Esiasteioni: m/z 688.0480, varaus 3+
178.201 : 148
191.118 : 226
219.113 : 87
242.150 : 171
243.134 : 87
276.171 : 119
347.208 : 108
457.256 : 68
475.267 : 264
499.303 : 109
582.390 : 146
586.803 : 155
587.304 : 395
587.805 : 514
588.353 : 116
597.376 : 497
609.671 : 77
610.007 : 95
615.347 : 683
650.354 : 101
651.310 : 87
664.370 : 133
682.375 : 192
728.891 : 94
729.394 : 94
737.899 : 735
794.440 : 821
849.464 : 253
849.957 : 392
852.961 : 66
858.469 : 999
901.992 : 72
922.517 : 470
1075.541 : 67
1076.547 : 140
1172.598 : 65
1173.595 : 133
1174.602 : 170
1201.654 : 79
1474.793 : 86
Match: AFKQITTASDNLRKEVQL (good, 90%)
Mods: none; Molecular formula: C90H152N26O29; Intensity explained: 68%; Protein match: Uncharacterized protein (LOC112291799, A0A2K1JIX3); Order taken from the database: T6-A8, S9-V16, Q17-L18
What each peak is: 191.118: a2; 219.113: b2; 242.150: y2-H2O; 243.134: y2-NH3; 276.171: FK internal; 347.208: b3; 457.256: b4-H2O; 475.267: b4; 588.353: b5; 615.347: y16+++; 664.370: y17+++; 682.375: prec-NH3+++; 728.891: y13-H2O++; 729.394: y13-H2O++ M+1; 737.899: y13++; 794.440: y14++; 849.464: y15-H2O++; 849.957: y15-NH3++; 858.469: y15++; 901.992: b16++; 922.517: y16++; 1201.654: y10; 1474.793: y13

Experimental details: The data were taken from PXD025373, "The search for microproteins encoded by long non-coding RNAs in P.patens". The sample comes from Physcomitrium patens. The samples were not digested with a protease. Fragmentation by HCD; spectra measured on Q Exactive HF.